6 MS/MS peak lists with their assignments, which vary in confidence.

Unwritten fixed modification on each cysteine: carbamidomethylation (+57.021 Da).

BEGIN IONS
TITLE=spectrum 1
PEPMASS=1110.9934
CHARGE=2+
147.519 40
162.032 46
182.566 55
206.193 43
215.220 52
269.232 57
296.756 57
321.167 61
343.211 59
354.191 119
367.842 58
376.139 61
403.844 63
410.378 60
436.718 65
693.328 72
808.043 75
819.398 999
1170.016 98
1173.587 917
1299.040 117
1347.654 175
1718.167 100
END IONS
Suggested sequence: DWENGSNASSPASVPEYTGPR, tentative
Fragment matches: 819.398 y7, 1173.587 y11, 1347.654 y13

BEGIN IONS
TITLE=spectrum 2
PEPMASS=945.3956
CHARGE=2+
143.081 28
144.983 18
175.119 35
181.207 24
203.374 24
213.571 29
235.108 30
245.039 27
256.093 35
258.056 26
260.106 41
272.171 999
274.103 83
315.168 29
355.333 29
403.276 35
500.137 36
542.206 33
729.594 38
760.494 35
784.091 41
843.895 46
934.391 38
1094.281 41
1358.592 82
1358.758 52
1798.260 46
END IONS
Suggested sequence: DASMQDSDTFEIYDPR, tentative
Fragment matches: 175.119 y1, 256.093 b3-H2O, 260.106 internal MQ, 272.171 y2, 274.103 b3

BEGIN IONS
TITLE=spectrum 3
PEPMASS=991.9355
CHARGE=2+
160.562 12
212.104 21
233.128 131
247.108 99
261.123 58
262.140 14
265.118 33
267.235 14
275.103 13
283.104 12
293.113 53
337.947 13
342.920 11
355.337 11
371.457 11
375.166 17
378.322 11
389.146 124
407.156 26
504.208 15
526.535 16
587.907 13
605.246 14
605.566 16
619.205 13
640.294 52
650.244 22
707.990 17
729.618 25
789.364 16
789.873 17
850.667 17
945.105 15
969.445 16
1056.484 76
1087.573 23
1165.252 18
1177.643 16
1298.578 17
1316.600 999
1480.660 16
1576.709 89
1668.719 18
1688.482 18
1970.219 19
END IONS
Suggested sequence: EYNPYPYSDTINTYDK, confident
Fragment matches: 212.104 internal NP, 233.128 internal PY-CO, 261.123 internal PY, 262.140 y2, 265.118 a2, 275.103 b2-H2O, 293.113 b2, 375.166 internal YNP, 389.146 b3-H2O, 407.156 b3, 504.208 b4, 640.294 y5, 650.244 b5-NH3, 969.445 y8, 1056.484 y9, 1298.578 y11-H2O, 1316.600 y11, 1576.709 y13

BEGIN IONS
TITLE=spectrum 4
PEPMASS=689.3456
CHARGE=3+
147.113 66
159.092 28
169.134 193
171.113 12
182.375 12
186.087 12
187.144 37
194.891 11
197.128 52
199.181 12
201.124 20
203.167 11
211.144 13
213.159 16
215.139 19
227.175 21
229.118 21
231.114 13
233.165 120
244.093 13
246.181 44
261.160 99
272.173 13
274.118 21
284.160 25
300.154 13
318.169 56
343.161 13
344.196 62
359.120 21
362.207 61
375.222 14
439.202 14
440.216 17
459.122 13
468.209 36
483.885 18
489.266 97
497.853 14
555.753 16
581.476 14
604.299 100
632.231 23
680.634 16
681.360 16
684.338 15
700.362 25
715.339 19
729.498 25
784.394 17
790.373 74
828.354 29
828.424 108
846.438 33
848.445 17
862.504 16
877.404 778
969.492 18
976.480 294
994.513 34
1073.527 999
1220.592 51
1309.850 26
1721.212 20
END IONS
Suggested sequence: IFTLGNAEFPVSWDNEVK, confident
Fragment matches: 147.113 y1, 159.092 imm. W, 169.134 internal PV-CO, 171.113 internal LG, 186.087 internal NA, 187.144 internal TL-CO, 197.128 internal PV, 201.124 internal EV-CO, 215.139 internal TL, 229.118 internal EV, 233.165 a2, 244.093 internal NE, 246.181 y2, 261.160 b2, 274.118 internal SW, 284.160 internal PVS, 343.161 internal NEV, 344.196 b3-H2O, 359.120 internal DNE, 362.207 b3, 375.222 y3, 439.202 y7 2+, 489.266 y4, 604.299 y5, 700.362 b7-NH3, 790.373 y6, 828.424 b8-H2O, 846.438 b8, 877.404 y7, 976.480 y8, 1073.527 y9, 1220.592 y10

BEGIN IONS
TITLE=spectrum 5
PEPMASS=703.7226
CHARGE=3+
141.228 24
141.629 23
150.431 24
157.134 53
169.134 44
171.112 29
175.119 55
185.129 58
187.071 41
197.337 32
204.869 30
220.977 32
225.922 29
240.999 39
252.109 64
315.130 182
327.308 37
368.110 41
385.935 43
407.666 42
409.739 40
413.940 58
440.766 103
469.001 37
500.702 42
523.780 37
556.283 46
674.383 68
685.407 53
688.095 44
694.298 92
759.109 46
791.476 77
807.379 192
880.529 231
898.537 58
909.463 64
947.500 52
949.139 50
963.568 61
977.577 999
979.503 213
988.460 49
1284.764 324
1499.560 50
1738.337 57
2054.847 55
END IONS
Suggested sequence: NHMDITIPPLPPVAPEVLR, fairly confident
Fragment matches: 171.112 internal VA, 175.119 y1, 252.109 b2, 440.766 y8 2+, 694.298 b6-H2O, 807.379 b7-H2O, 880.529 y8, 977.577 y9, 1284.764 y12

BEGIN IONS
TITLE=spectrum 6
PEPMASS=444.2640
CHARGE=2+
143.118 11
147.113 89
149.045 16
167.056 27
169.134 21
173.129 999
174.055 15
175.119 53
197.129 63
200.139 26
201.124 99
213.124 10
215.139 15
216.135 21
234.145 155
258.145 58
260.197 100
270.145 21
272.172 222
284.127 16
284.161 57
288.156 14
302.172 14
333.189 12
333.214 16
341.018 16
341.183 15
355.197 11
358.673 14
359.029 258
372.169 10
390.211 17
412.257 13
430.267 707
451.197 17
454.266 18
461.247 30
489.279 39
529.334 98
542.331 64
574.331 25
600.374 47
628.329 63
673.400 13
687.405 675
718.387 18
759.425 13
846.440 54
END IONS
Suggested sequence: SISAVPVSK, confident
Fragment matches: 147.113 y1, 169.134 internal VP-CO, 173.129 a2, 197.129 internal VP, 201.124 b2, 216.135 y2-H2O, 234.145 y2, 258.145 internal SAV, 270.145 b3-H2O, 284.161 internal PVS, 288.156 b3, 333.214 y3, 341.183 b4-H2O, 355.197 internal SAVP, 412.257 y4-H2O, 430.267 y4, 529.334 y5, 600.374 y6, 687.405 y7

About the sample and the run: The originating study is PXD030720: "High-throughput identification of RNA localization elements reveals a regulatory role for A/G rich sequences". The sample under study is from Mus musculus. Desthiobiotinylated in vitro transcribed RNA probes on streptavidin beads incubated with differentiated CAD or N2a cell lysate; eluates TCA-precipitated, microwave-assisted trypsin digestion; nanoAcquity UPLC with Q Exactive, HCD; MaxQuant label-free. Digestion of the proteins employed trypsin. These spectra were measured on Q Exactive HF. Multiply charged fragments may be listed at their singly charged m/z, since the data were charge-deconvoluted.